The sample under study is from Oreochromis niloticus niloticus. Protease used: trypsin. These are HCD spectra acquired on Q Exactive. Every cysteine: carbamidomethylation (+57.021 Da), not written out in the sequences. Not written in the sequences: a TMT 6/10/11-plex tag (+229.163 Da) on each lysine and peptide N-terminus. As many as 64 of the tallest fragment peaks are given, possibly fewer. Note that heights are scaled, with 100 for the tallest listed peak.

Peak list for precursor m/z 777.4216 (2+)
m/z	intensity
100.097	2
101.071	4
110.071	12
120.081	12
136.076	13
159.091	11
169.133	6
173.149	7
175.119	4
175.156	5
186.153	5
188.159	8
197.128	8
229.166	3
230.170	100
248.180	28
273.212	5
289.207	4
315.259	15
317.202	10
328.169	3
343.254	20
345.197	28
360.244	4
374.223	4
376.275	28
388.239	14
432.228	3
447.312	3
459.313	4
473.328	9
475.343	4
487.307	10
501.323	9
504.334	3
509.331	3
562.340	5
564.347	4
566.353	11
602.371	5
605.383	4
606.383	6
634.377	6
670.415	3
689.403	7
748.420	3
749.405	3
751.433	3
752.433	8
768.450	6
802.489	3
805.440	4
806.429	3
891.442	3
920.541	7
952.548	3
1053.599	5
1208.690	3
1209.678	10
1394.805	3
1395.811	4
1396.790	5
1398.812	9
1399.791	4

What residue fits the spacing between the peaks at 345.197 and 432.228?
The gap is 87.031, which matches serine (S), residue mass 87.032.

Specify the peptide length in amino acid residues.
Residues: 10.

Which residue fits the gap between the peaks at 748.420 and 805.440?
The gap amounts to 57.020; the matching residue is glycine (G) at residue mass 57.021.

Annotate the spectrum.
y1 +K (376.275); y3 +GE (562.340); y4 +W (748.420); y5 +G (805.440); b1 +N[+0.9840] (345.197); b2 +S (432.228); b5 +FGL (749.405); b6 +G (806.429); y2-H2O (487.307); a1 (317.202); imm(F) (120.081); imm(W) (159.091); cleaved tag (230.170)

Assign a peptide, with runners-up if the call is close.
N[+0.9840]SFGLGWGEK (very high, 99%)

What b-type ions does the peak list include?
b1, b2, b5 and b6.